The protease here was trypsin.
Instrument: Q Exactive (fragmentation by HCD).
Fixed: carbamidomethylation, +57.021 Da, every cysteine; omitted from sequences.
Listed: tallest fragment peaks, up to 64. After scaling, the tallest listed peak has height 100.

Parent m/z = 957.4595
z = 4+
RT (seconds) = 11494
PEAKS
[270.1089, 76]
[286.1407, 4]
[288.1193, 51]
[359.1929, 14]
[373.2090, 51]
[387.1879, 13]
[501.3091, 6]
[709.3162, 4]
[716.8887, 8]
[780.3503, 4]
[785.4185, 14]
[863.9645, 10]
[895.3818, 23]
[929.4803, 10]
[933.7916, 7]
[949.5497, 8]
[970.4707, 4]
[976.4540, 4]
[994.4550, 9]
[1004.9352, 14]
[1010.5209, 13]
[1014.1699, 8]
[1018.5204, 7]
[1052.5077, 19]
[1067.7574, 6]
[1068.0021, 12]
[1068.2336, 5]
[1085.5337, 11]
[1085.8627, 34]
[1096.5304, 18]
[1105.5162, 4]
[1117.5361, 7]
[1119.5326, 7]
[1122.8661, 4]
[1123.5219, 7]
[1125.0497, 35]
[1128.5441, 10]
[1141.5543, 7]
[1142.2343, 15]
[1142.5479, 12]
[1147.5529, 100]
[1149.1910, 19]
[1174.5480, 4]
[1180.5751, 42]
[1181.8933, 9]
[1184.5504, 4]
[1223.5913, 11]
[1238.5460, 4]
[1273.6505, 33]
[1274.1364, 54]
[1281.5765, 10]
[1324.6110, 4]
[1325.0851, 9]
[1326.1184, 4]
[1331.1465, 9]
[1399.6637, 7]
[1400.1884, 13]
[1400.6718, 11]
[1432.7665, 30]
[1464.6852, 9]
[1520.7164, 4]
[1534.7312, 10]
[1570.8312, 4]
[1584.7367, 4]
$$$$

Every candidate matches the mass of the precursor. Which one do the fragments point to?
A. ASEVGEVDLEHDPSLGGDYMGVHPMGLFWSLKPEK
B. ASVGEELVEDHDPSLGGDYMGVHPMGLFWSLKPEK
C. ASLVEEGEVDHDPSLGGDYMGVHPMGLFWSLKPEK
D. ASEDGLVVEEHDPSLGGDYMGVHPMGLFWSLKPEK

Final answer: A, ASEVGEVDLEHDPSLGGDYMGVHPMGLFWSLKPEK.

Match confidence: firm, 99%
Peak assignments: y3+ +PEK (373.2090), y4+ +K (501.3091), y12+ (1432.7665), y12++ (716.8887), y13++ +H (785.4185), y17++ (1010.5209), y19++ +GD (1096.5304), y20++ +G (1125.0497), y23++ +PSL (1273.6505), y24++ +D (1331.1465), y25++ +H (1399.6637), y26+++ +E (976.4540), y27+++ +L (1014.1699), y28+++ +D (1052.5077), y29+++ +V (1085.5337), y30+++ +E (1128.5441), y31+++ +G (1147.5529), y32+++ +V (1180.5751), y33+++ +E (1223.5913), b3+ +ASE (288.1193), b4+ +V (387.1879), b12+ (1281.5765), b33+++ (1184.5504), b3-H2O+ (270.1089), a4+ (359.1929), int EVG (286.1407), y29+++ M+1 (1085.8627)